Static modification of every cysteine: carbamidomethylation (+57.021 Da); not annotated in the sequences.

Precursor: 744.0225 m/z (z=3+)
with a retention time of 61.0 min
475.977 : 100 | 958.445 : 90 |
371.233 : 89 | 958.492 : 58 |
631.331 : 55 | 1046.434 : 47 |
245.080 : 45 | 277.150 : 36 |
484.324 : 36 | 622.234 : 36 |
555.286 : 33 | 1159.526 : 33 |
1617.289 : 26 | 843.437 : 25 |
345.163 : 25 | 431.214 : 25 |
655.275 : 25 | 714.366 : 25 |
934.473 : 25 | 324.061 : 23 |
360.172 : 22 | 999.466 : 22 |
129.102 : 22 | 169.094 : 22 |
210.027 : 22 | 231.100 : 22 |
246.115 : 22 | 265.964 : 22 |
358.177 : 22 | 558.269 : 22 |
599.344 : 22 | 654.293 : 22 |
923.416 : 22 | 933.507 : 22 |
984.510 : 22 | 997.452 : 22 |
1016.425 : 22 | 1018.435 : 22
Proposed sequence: ALEMVEEEDLIDEDDIPVR, probability 90%
Mods: none
Elemental formula: C94H152N22O38S
Theoretical neutral mass: 2229.0359 Da
Precursor error: +4.4 ppm
Backbone bonds with an ion: 8 of 18
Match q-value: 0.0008
Observed mass: 2229.046 Da
Fragment assignments: {"y8": 958.445, "y3": 371.233, "b9": 1046.434, "y4": 484.324, "b10": 1159.526, "y7": 843.437, "y6": 714.366, "y5": 599.344, "a9": 1018.435}

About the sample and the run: Digested with trypsin.